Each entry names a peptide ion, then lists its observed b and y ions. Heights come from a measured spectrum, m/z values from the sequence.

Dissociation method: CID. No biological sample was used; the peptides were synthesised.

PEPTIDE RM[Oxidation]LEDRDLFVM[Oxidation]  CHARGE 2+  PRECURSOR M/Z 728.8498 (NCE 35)
466.716 : 500 [b7^2]
596.793 : 749 [b9^2]
646.327 : 999 [b10^2]
661.297 : 749 [b5]
796.402 : 749 [y6]
911.429 : 250 [y7]

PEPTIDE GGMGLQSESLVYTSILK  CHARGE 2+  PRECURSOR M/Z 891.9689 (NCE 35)
260.197 : 20 [y2]
303.112 : 20 [b4]
373.281 : 30 [y3]
416.196 : 140 [b5]
460.313 : 160 [y4]
544.255 : 130 [b6]
561.361 : 240 [y5]
631.287 : 80 [b7]
684.374 : 40 [y12^2]
724.424 : 879 [y6]
740.917 : 40 [y13^2]
760.329 : 170 [b8]
769.427 : 50 [y14^2]
823.492 : 450 [y7]
834.948 : 130 [y15^2]
847.361 : 70 [b9]
863.458 : 50 [y16^2]
936.576 : 210 [y8]
960.445 : 130 [b10]
1023.608 : 619 [y9]
1059.514 : 280 [b11]
1152.651 : 350 [y10]
1222.577 : 140 [b12]
1239.683 : 999 [y11]
1323.625 : 80 [b13]
1367.742 : 529 [y12]
1410.657 : 20 [b14]
1480.826 : 30 [y13]
1523.741 : 20 [b15]
1537.847 : 30 [y14]
1636.825 : 50 [b16]

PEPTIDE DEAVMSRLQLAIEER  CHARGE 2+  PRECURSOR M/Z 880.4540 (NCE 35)
304.162 : 60 [y2]
316.114 : 40 [b3]
415.182 : 30 [b4]
433.204 : 40 [y3]
451.724 : 10 [b8^2]
515.753 : 10 [b9^2]
546.288 : 40 [y4]
564.330 : 30 [y9^2]
572.295 : 20 [b10^2]
607.846 : 20 [y10^2]
617.325 : 80 [y5]
633.255 : 20 [b6]
664.356 : 10 [b12^2]
673.366 : 20 [y11^2]
722.901 : 40 [y12^2]
728.877 : 20 [b13^2]
730.409 : 60 [y6]
758.419 : 440 [y13^2]
789.356 : 90 [b7]
793.398 : 60 [b14^2]
822.941 : 999 [y14^2]
858.468 : 270 [y7]
902.440 : 10 [b8]
971.552 : 110 [y8]
1030.499 : 50 [b9]
1127.653 : 10 [y9]
1143.583 : 50 [b10]
1214.685 : 60 [y10]
1327.704 : 50 [b12]
1456.746 : 100 [b13]
1585.789 : 130 [b14]

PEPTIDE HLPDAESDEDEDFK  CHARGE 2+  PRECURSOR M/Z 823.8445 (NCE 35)
251.150 : 160 [b2]
294.181 : 40 [y2]
463.230 : 20 [b4]
534.267 : 10 [b5]
538.251 : 40 [y4]
653.278 : 20 [y5]
663.310 : 30 [b6]
677.258 : 20 [b12^2]
698.773 : 70 [y12^2]
750.342 : 30 [b7]
755.315 : 140 [y13^2]
782.320 : 50 [y6]
865.369 : 30 [b8]
984.379 : 40 [y8]
994.411 : 20 [b9]
1109.438 : 50 [b10]
1113.422 : 20 [y9]
1184.459 : 70 [y10]
1238.481 : 20 [b11]
1299.486 : 10 [y11]
1353.508 : 120 [b12]
1396.539 : 999 [y12]
1500.576 : 20 [b13]
1509.623 : 20 [y13]

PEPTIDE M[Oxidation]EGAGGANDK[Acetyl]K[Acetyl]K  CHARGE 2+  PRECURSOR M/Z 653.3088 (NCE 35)
277.085 : 180 [b2]
317.218 : 100 [y2]
334.107 : 210 [b3]
405.144 : 250 [b4]
422.730 : 50 [y7^2]
451.241 : 50 [y8^2]
462.165 : 50 [b5]
487.324 : 180 [y3]
515.270 : 130 [y10^2]
519.187 : 20 [b6]
580.256 : 30 [b11^2]
590.224 : 210 [b7]
602.351 : 180 [y4]
704.267 : 40 [b8]
716.394 : 310 [y5]
787.431 : 170 [y6]
819.294 : 80 [b9]
844.452 : 340 [y7]
901.474 : 999 [y8]
972.511 : 200 [y9]
989.399 : 40 [b10]
1029.532 : 430 [y10]
1158.575 : 30 [y11]
1159.505 : 120 [b11]

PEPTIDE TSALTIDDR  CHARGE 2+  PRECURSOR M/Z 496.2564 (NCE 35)
175.119 : 70 [y1]
189.087 : 80 [b2]
259.632 : 10 [y4^2]
260.124 : 170 [b3]
290.146 : 140 [y2]
310.156 : 30 [y5^2]
366.698 : 20 [y6^2]
373.208 : 250 [b4]
402.217 : 60 [y7^2]
405.173 : 290 [y3]
445.733 : 30 [y8^2]
474.256 : 340 [b5]
518.257 : 440 [y4]
587.340 : 70 [b6]
619.305 : 999 [y5]
702.367 : 70 [b7]
732.389 : 320 [y6]
803.426 : 420 [y7]
817.394 : 50 [b8]
890.458 : 20 [y8]

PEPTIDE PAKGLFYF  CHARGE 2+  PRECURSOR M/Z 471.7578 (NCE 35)
166.086 : 360 [y1]
169.097 : 50 [b2]
297.192 : 130 [b3]
329.150 : 500 [y2]
354.214 : 30 [b4]
389.218 : 999 [b7^2]
423.231 : 30 [y7^2]
467.298 : 40 [b5]
614.366 : 519 [b6]
646.324 : 10 [y5]
774.419 : 190 [y6]
777.429 : 769 [b7]
845.456 : 120 [y7]

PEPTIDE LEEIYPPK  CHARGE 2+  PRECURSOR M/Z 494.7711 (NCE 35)
243.134 : 380 [b2]
244.166 : 60 [y2]
341.218 : 539 [y3]
372.177 : 140 [b3]
438.229 : 20 [y7^2]
485.261 : 230 [b4]
504.282 : 170 [y4]
617.366 : 160 [y5]
648.324 : 220 [b5]
745.377 : 30 [b6]
746.408 : 999 [y6]
842.429 : 20 [b7]
875.451 : 70 [y7]

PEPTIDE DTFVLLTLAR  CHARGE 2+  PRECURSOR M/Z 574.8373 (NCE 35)
175.119 : 70 [y1]
217.082 : 50 [b2]
246.156 : 350 [y2]
359.240 : 440 [y3]
364.150 : 230 [b3]
460.288 : 839 [y4]
463.219 : 589 [b4]
466.800 : 210 [y8^2]
517.324 : 20 [y9^2]
686.456 : 999 [y6]
689.387 : 599 [b6]
785.524 : 380 [y7]
790.435 : 350 [b7]
903.519 : 210 [b8]
932.593 : 220 [y8]
974.556 : 150 [b9]

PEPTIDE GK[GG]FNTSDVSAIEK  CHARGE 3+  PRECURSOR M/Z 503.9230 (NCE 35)
147.113 : 10 [y1]
230.642 : 20 [y4^2]
274.158 : 50 [y5^2]
276.155 : 60 [y2]
300.167 : 170 [b2]
323.692 : 280 [y6^2]
331.666 : 250 [b5^2]
375.182 : 569 [b6^2]
381.206 : 150 [y7^2]
389.239 : 130 [y3]
424.722 : 350 [y8^2]
432.696 : 509 [b7^2]
447.235 : 110 [b3]
460.277 : 360 [y4]
475.245 : 110 [y9^2]
482.230 : 589 [b8^2]
525.746 : 50 [b9^2]
532.267 : 40 [y10^2]
547.309 : 999 [y5]
561.278 : 120 [b4]
605.801 : 210 [y11^2]
617.807 : 100 [b11^2]
646.377 : 539 [y6]
662.326 : 270 [b5]
682.328 : 90 [b12^2]
726.870 : 10 [y12^2]
749.358 : 110 [b6]
761.404 : 999 [y7]
848.436 : 130 [y8]
864.385 : 100 [b7]
963.453 : 10 [b8]

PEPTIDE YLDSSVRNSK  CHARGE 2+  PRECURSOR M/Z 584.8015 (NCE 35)
234.145 : 38 [y2]
277.155 : 228 [b2]
345.698 : 25 [y6^2]
348.188 : 51 [y3]
389.214 : 392 [y7^2]
392.182 : 240 [b3]
411.211 : 13 [b7^2]
446.728 : 557 [y8^2]
479.214 : 63 [b4]
503.270 : 405 [y9^2]
504.289 : 228 [y4]
511.749 : 190 [b9^2]
566.246 : 379 [b5]
603.357 : 152 [y5]
665.314 : 25 [b6]
690.389 : 215 [y6]
777.421 : 582 [y7]
821.415 : 76 [b7]
892.448 : 999 [y8]
935.458 : 76 [b8]
1005.532 : 76 [y9]
1022.490 : 101 [b9]

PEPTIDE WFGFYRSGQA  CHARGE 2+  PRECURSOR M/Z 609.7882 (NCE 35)
218.114 : 10 [y2]
334.155 : 170 [b2]
362.167 : 20 [y4]
391.176 : 70 [b3]
429.208 : 10 [b6^2]
501.235 : 50 [b8^2]
516.749 : 20 [y9^2]
518.268 : 90 [y5]
538.245 : 70 [b4]
565.264 : 170 [b9^2]
681.331 : 260 [y6]
701.308 : 40 [b5]
828.400 : 100 [y7]
857.409 : 70 [b6]
885.421 : 999 [y8]
944.441 : 20 [b7]
1001.463 : 40 [b8]
1032.490 : 70 [y9]